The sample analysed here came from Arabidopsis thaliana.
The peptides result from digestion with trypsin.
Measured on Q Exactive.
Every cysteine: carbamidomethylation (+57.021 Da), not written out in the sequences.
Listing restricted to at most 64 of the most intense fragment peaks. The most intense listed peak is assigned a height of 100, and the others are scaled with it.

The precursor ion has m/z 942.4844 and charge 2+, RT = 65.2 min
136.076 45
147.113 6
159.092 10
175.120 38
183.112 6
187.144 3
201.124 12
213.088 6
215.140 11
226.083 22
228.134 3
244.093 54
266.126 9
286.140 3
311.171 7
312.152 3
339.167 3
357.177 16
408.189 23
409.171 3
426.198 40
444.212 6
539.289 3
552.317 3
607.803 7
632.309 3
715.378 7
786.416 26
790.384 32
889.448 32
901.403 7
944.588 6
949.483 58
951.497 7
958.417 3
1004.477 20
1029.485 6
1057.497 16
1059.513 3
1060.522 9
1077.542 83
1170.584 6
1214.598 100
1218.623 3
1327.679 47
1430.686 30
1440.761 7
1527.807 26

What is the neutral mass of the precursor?
Result 1882.954 Da; calc: (m/z − 1.00728) × 2.

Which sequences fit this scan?
ENISLLHQYAYYTIR
Match probability: 99%
Also possible: none in contention

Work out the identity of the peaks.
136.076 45 Imm-Y
147.113 6 unassigned
159.092 10 unassigned
175.120 38 y1
183.112 6 internal IS-H2O
187.144 3 internal TI-CO
201.124 12 internal IS
213.088 6 unassigned
215.140 11 internal TI
226.083 22 b2-H2O
228.134 3 internal NI
244.093 54 b2
266.126 9 internal HQ
286.140 3 unassigned
311.171 7 unassigned
312.152 3 unassigned
339.167 3 b3-H2O
357.177 16 b3
408.189 23 unassigned
409.171 3 unassigned
426.198 40 b4-H2O
444.212 6 b4
539.289 3 b5-H2O
552.317 3 y4
607.803 7 y9^2
632.309 3 unassigned
715.378 7 y5
786.416 26 y6
790.384 32 b13-NH3^2
889.448 32 unassigned
901.403 7 unassigned
944.588 6 unassigned
949.483 58 y7
951.497 7 unassigned
958.417 3 unassigned
1004.477 20 unassigned
1029.485 6 unassigned
1057.497 16 unassigned
1059.513 3 y8-H2O
1060.522 9 y8-NH3
1077.542 83 y8
1170.584 6 unassigned
1214.598 100 y9
1218.623 3 unassigned
1327.679 47 y10
1430.686 30 unassigned
1440.761 7 y11
1527.807 26 y12

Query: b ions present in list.
b2, b3 and b4.

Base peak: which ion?
That peak, m/z 1214.598, is y9: the last 9 residues (HQYAYYTIR), charge 1+.

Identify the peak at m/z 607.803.
The peak at m/z 607.803 is the ion y9^2, which here means the last 9 residues (HQYAYYTIR), charge 2+.

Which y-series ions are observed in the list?
y1, y4, y5, y6, y7, y8, y9, y10, y11 and y12.